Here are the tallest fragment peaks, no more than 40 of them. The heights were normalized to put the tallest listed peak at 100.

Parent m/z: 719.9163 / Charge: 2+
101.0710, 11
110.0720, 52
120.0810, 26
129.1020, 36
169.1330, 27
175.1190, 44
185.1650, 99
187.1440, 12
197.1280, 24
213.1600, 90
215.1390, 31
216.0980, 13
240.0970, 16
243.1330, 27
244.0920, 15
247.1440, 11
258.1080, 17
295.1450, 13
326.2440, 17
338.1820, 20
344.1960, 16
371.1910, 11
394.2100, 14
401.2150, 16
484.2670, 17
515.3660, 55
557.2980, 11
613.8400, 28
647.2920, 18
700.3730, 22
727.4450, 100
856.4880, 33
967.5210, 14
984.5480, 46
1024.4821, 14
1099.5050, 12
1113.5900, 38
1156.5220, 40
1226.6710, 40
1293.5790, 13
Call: LVLEQEPDKLVR
Estimated confidence: 99%
PTMs: none | Formula: C64H111N17O20 | Theoretical neutral mass: 1437.8191 Da | Precursor error: -0.8 ppm | Intensity explained: 64% | Backbone bonds with an ion: 7 of 11 | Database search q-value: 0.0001
Peak annotations: 175.1190 = y1, 515.3660 = y4, 727.4450 = y6, 856.4880 = y7, 984.5480 = y8, 1113.5900 = y9, 557.2980 = y9^2, 1226.6710 = y10, 613.8400 = y10^2, 213.1600 = b2, 326.2440 = b3, 967.5210 = y8-17, 484.2670 = y8-17^2, 185.1650 = a2, 215.1390 = internal-LE-28, 240.0970 = internal-EQ-18, 243.1330 = internal-LE, 258.1080 = internal-EQ, 371.1910 = internal-LEQ, 101.0710 = Imm-Q

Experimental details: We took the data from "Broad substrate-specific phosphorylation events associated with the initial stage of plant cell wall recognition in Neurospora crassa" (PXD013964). Sample origin: Neurospora crassa. Recorded for this sample: strain: FGSC 2489; genotype: wild type; medium: Vogel's salts, pre-grown on 2% sucrose; treatment: glucomannodextrins; dose: 2 mM; time: 2 minute. The digestion used trypsin. Instrument used: Q Exactive.